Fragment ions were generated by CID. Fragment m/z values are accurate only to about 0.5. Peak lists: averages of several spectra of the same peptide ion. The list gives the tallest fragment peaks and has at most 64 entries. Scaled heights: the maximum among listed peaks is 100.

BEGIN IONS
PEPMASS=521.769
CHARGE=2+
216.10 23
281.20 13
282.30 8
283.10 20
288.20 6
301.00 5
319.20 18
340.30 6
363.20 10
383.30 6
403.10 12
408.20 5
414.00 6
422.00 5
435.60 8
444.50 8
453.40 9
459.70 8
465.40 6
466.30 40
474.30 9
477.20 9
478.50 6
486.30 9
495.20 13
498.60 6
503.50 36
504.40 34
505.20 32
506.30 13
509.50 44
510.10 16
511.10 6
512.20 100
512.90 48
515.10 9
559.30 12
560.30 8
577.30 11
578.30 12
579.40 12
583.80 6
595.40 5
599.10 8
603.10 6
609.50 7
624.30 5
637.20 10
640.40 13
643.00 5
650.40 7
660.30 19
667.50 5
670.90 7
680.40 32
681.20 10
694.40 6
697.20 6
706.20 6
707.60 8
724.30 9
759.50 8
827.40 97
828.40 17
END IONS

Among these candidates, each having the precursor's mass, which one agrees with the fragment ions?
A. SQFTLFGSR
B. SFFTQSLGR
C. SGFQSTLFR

Answer A: SQFTLFGSR.

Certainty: near certain
Fragment matches: 216.10: b2, 319.20: y3, 363.20: b3, 466.30: y4, 512.90: precursor-H2O(2+), 559.30: b5-H2O, 577.30: b5, 680.40: y6, 724.30: b6, 827.40: y7, 828.40: y7 isotope